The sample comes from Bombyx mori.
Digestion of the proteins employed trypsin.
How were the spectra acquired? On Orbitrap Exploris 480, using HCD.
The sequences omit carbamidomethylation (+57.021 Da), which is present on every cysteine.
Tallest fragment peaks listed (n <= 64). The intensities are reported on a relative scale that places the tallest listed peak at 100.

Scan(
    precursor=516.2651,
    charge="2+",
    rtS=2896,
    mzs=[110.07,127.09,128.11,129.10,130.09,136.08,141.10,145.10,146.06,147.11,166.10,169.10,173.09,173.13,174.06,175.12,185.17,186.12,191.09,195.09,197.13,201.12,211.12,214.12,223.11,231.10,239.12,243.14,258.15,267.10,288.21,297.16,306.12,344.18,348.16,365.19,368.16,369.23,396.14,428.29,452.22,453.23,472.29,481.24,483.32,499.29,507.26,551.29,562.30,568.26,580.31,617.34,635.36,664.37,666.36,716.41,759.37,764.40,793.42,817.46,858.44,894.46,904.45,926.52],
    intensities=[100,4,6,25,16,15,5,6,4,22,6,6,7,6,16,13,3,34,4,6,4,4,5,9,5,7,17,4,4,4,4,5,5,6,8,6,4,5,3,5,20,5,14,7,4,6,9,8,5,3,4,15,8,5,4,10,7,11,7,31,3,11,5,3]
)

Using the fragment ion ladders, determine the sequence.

The neutral mass is 1030.516 Da for the 2+ precursor at m/z 516.2651.

y ladder as read from the C-terminus, with water plus a proton (19.018) as the base:
y1 147.11: +128.09 = K
y? 365.19: +218.08 = a gap (could be A + M(+15.99), or M + S, in either order)
y? 452.22: +87.03 = S
y? 551.29: +99.07 = V
y? 664.37: +113.08 = L/I
y? 793.42: +129.05 = E
y? 894.46: +101.04 = T
Interval from the last y ion to the full peptide (MH+): 137.06 = H

b ladder as read from the N-terminus, with a proton (1.007) as the base:
b2 239.12: +238.11 = a gap (could be H + T, in either order)
b3 368.16: +129.04 = E
b4 481.24: +113.08 = L/I
b5 580.31: +99.07 = V
Remaining mass between the last b ion and MH+ - H2O: 433.20 = an unread stretch

The steps fix HTELVS[gap 218.08]K, where a mass stands for residues that they leave open. Mass does not tell L from I, so L stands for either.

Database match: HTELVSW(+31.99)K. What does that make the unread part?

W(+31.99) accounts for the 218.08 gap (calc. 218.069).
The peptide's calculated mass is 1030.508 Da.

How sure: 90%
Interpreted peaks: 147.11 = y1 +K, 365.19 = y2 +W(+31.99), 452.22 = y3 +S, 551.29 = y4 +V, 664.37 = y5 +L, 793.42 = y6 +E, 894.46 = y7 +T, 239.12 = b2 +HT, 368.16 = b3 +E, 481.24 = b4 +L, 580.31 = b5 +V, 129.10 = y1-H2O, 130.09 = y1-NH3, 348.16 = y2-NH3, 562.30 = b5-H2O, 211.12 = a2, 507.26 = prec-H2O++, 231.10 = TE internal, 243.14 = EL internal, 344.18 = TEL internal, 110.07 = imm(H)